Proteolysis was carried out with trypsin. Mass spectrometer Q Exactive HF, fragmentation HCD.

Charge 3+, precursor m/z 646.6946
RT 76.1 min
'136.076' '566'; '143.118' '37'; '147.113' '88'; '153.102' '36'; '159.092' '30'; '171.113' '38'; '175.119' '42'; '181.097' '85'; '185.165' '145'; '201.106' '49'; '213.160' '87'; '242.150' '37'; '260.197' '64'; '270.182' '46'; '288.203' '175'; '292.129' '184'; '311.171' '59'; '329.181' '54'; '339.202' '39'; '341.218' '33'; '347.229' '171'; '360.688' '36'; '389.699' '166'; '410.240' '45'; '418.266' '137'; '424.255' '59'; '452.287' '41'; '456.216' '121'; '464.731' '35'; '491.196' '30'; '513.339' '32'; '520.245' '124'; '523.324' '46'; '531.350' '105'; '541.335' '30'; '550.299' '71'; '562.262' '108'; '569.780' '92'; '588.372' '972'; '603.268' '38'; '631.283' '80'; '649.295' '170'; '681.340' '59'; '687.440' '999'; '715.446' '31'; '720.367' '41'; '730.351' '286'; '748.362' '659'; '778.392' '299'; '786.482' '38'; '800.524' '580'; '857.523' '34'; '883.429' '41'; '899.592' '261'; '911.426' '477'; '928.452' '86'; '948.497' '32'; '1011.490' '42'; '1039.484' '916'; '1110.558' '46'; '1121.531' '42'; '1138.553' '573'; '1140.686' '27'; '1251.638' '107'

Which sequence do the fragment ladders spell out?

Precursor m/z 646.6946 at 3+ works out to 1937.062 Da neutral mass.

y series | from C-terminus | start H2O + H+ (19.018):
y1 147.113: +128.095 = K
y2 260.197: +113.084 = L/I
y3 347.229: +87.032 = S
y4 418.266: +71.037 = A
y5 531.350: +113.084 = L/I
y6 588.372: +57.022 = G
y7 687.440: +99.068 = V
y8 800.524: +113.084 = L/I
y9 899.592: +99.068 = V
The last y ion falls 1038.48 short of MH+, which corresponds to a gap, not read here

b series | from N-terminus | start H+ (1.007):
b(n) 562.262: +561.255 = a gap, not read here
b(n) 649.295: +87.033 = S
b(n) 748.362: +99.067 = V
b(n) 911.426: +163.064 = Y
b(n) 1039.484: +128.058 = Q
b(n) 1138.553: +99.069 = V
b(n) 1251.638: +113.085 = L/I

Partial sequence: [gap 561.255]SVYQVLVGLASLK. L stands for leucine or isoleucine, which have the same mass.

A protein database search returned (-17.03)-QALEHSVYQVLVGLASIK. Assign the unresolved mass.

(-17.03)-QALEH accounts for the 561.255 gap (calc. 561.255).
The peptide's calculated mass is 1937.062 Da.

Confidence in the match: near certain
Assignments:
| m/z | ion |
|---|---|
| 136.08 | immonium Y |
| 143.12 | internal GL-CO |
| 147.11 | y1 |
| 171.11 | internal GL |
| 185.17 | internal VL-CO |
| 213.16 | internal VL |
| 242.15 | internal GLA |
| 260.20 | y2 |
| 270.18 | internal LVG |
| 292.13 | internal YQ |
| 329.18 | internal GLAS |
| 341.22 | internal QVL |
| 347.23 | y3 |
| 418.27 | y4 |
| 456.22 | b8^2 |
| 513.34 | y5-H2O |
| 520.25 | b9^2 |
| 531.35 | y5 |
| 562.26 | b5 |
| 569.78 | b10^2 |
| 588.37 | y6 |
| 631.28 | b6-H2O |
| 649.30 | b6 |
| 687.44 | y7 |
| 720.37 | a7 |
| 730.35 | b7-H2O |
| 748.36 | b7 |
| 800.52 | y8 |
| 883.43 | a8 |
| 899.59 | y9 |
| 911.43 | b8 |
| 1011.49 | a9 |
| 1039.48 | b9 |
| 1110.56 | a10 |
| 1121.53 | b10-NH3 |
| 1138.55 | b10 |
| 1251.64 | b11 |